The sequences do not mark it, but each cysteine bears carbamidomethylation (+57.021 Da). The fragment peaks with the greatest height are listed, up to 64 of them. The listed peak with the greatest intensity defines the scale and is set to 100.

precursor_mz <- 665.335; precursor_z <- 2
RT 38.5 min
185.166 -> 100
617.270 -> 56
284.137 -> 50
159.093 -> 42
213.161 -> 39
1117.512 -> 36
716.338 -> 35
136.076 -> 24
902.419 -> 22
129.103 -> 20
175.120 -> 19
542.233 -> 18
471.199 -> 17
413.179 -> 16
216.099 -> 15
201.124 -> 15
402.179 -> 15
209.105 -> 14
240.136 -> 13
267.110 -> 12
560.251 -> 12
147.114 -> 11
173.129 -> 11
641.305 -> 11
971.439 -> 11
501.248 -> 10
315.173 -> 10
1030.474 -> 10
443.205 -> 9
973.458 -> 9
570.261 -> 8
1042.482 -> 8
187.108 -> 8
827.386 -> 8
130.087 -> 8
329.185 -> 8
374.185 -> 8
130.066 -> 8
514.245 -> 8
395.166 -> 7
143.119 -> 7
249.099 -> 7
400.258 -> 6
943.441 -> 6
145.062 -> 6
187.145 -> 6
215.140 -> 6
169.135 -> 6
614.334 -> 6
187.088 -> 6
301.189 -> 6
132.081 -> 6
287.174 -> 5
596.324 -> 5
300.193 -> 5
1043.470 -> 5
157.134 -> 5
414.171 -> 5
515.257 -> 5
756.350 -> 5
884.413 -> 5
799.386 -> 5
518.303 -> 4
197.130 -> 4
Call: VLSGAWVGFEHAG - 0.99
Modifications: none
Molecular formula: C62H88N16O17
Bond coverage: 9 of 12
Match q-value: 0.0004
Protein match: Beta-crystallin A4 (CRYBA4, P53673)
Protein's organism: Homo sapiens
Precursor neutral mass: 1328.655 Da
Cleavage: one end was not made by the enzyme
Marked peaks: SG internal = 145.06; imm. W = 159.09; LS-CO internal = 173.13; a2 = 185.17; LS internal = 201.12; HA internal = 209.11; b2 = 213.16; SGA internal = 216.10; EH-H2O internal = 249.10; EH internal = 267.11; y3 = 284.14; b3 = 300.19; LSGA internal = 329.19; y4-H2O = 395.17; SGAW internal = 402.18; y4 = 413.18; GFEH internal = 471.20; y5-H2O = 542.23; y5 = 560.25; b6-H2O = 596.32; b6 = 614.33; y6 = 617.27; y7 = 716.34; y8-H2O = 884.41; y8 = 902.42; y9 = 973.46; y10 = 1030.47; y11 = 1117.51

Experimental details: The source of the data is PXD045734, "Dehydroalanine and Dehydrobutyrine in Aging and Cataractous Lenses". Source organism: Homo sapiens. Recorded for this sample: material: lens fiber cells; extract: urea-insoluble fraction. The protease used was trypsin. MS/MS on Q Exactive, fragmentation by HCD.